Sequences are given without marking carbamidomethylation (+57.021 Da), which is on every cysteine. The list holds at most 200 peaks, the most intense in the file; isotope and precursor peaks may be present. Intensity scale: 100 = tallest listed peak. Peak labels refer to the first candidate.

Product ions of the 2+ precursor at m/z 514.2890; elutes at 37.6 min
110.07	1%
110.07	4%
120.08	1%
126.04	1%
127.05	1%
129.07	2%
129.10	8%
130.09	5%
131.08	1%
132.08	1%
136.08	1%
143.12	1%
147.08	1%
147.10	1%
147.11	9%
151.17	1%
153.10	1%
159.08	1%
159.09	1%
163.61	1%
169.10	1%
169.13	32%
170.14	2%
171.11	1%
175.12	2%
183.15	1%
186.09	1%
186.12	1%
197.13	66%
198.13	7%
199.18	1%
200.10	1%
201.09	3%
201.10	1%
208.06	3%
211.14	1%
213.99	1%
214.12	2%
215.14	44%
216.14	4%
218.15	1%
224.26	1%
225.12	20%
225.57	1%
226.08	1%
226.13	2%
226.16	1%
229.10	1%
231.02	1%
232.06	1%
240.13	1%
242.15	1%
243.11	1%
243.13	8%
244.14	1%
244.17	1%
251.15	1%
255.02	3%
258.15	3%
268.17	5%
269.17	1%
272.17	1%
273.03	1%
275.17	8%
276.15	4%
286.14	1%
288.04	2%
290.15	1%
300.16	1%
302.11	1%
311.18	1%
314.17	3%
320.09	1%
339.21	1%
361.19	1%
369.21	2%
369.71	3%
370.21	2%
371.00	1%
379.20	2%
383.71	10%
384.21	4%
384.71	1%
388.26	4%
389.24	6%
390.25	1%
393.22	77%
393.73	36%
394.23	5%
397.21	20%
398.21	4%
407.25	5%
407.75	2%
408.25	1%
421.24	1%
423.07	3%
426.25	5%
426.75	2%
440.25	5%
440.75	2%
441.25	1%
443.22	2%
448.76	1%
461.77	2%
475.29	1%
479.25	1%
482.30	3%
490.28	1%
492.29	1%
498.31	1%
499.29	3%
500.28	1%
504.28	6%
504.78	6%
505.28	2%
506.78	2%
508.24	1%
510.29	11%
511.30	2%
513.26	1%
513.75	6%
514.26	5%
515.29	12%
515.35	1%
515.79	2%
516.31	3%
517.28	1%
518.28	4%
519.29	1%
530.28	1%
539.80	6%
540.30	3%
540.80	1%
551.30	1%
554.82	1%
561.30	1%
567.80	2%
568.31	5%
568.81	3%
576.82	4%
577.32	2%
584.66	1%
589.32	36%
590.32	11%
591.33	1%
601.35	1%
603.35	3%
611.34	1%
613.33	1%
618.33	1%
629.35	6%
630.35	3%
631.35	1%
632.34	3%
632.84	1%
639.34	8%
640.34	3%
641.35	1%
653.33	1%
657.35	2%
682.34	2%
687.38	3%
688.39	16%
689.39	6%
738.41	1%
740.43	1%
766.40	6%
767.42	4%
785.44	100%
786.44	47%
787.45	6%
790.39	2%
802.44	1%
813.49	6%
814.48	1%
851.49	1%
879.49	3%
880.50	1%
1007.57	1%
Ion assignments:
- 129.10: y1-18
- 130.09: y1-17
- 143.12: int. VA-28
- 147.11: y1
- 169.13: int. PV-28
- 170.14: int. PV-28 isotope
- 171.11: int. VA
- 183.15: int. LP-28
- 197.13: int. PV
- 198.13: int. PV isotope
- 201.09: int. AE
- 211.14: int. LP
- 215.14: a2
- 216.14: a2 isotope
- 225.12: b2-18
- 226.13: b2-18 isotope
- 243.13: b2
- 244.14: b2 isotope
- 258.15: y2-18
- 268.17: int. PVA
- 269.17: int. PVA isotope
- 276.15: y2
- 300.16: int. VAE
- 314.17: int. AEI
- 389.24: y3
- 390.25: y3 isotope
- 393.22: y7(2+)
- 393.73: y7(2+) isotope
- 394.23: y7(2+) 2nd isotope
- 397.21: int. PVAE
- 398.21: int. PVAE isotope
- 421.24: b4-18
- 443.22: int. AEIE
- 482.30: a5
- 510.29: b5
- 511.30: b5 isotope
- 518.28: y4
- 519.29: y4 isotope
- 589.32: y5
- 590.32: y5 isotope
- 591.33: y5 2nd isotope
- 611.34: a6
- 639.34: b6
- 640.34: b6 isotope
- 641.35: b6 2nd isotope
- 688.39: y6
- 689.39: y6 isotope
- 785.44: y7
- 786.44: y7 isotope
- 787.45: y7 2nd isotope
Assignment: (+42.01)-SLPVAEIEK
Estimated probability: 0.99
PTMs: acetylation on the N-terminus; Formula: C46H78N10O16; Calculated mass: 1026.5597 Da; Precursor mass error: +3.6 ppm; Bonds covered: 7 of 8; Source protein: ADP-ribosylation factor-like protein 4C (ARL4C, P56559); Protein's organism: Homo sapiens; Neutral mass: 1026.563 Da; Residues the ladder does not order: S1-L2

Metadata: Source organism: Homo sapiens. The protease used was trypsin. Spectra were acquired by HCD fragmentation.